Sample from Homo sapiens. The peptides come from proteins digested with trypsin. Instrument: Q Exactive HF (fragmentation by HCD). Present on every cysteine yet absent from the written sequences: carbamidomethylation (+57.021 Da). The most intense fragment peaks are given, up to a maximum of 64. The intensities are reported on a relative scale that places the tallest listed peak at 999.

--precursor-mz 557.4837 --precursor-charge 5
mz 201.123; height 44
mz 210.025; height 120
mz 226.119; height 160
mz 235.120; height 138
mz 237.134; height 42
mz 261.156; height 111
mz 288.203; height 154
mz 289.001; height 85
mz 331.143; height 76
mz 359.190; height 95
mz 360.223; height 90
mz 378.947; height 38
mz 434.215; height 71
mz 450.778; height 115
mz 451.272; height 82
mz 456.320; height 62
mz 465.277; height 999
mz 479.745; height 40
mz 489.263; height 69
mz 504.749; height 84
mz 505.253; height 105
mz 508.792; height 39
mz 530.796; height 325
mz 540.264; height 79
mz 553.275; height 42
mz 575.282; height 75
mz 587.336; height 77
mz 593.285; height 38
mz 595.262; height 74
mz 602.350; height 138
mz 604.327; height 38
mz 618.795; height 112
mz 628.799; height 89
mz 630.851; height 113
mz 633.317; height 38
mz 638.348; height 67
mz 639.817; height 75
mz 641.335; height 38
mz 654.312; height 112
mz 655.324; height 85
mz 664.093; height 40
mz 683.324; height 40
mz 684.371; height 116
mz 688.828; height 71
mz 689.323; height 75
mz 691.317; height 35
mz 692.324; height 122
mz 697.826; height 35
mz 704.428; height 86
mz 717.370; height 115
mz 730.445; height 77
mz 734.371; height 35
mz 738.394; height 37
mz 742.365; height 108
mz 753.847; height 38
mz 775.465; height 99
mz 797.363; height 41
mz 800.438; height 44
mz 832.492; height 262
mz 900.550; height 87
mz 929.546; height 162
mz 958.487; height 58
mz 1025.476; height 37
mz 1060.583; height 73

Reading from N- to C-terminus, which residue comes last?
Lysine, i.e. K.

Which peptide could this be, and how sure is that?
MPHVQYIHTEASESLCGLKLEVNK (prob. 99%)

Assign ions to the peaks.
{"y2": 261.156, "int. LCG": 331.143, "y3": 360.223, "y8²⁺": 450.778, "y4": 489.263, "y9²⁺": 530.796, "y10²⁺": 587.336, "b5": 593.285, "y5": 602.350, "b10²⁺": 618.795, "y11²⁺": 630.851, "b11²⁺": 654.312, "b12-H2O²⁺": 688.828, "b12-H2O²⁺ 13C": 689.323, "b12²⁺": 697.826, "y6": 730.445, "int. PHVQYI": 738.394, "y8": 900.550, "y9": 1060.583}

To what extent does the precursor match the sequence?
m/z calculated: 557.4829. Resulting error: +1.4 ppm.

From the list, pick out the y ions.
y2, y3, y4, y5, y6, y8, y9, y10 and y11.

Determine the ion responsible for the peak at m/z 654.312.
mz=654.312; ion=b11²⁺; description=the first 11 residues (MPHVQYIHTEA), charge 2+

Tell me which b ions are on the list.
b5, b10, b11 and b12.